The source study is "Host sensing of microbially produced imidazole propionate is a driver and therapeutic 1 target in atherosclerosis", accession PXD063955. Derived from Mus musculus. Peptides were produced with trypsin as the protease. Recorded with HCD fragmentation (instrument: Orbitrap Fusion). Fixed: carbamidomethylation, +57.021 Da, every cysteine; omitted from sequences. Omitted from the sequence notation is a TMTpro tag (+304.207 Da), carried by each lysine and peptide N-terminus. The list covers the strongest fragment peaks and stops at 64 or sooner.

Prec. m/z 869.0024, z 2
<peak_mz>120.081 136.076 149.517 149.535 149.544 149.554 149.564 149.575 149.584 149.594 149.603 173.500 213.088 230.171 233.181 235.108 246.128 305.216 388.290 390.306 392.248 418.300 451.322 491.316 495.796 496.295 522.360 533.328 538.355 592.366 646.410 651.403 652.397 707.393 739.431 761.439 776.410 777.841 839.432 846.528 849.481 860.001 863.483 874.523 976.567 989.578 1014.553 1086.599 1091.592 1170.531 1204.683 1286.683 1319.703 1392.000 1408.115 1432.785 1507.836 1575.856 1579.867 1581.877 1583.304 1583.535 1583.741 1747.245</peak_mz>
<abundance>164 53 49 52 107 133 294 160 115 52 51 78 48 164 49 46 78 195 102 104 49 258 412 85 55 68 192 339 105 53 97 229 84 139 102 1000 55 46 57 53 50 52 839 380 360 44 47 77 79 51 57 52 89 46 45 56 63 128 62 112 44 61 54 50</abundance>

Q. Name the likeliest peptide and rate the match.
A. LDLDIPDEAK (very strong, 99%)

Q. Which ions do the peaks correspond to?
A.
internal-PD: 213.088
whole tag: 305.216
a1: 390.306
b1: 418.300
y1: 451.322
y2: 522.360
b2: 533.328
b3: 646.410
y3: 651.403
b4: 761.439
a5: 846.528
p-H2O^2+: 860.001
y5: 863.483
b5: 874.523
y6: 976.567
b7: 1086.599
y7: 1091.592
y8: 1204.683
b9: 1286.683
y9: 1319.703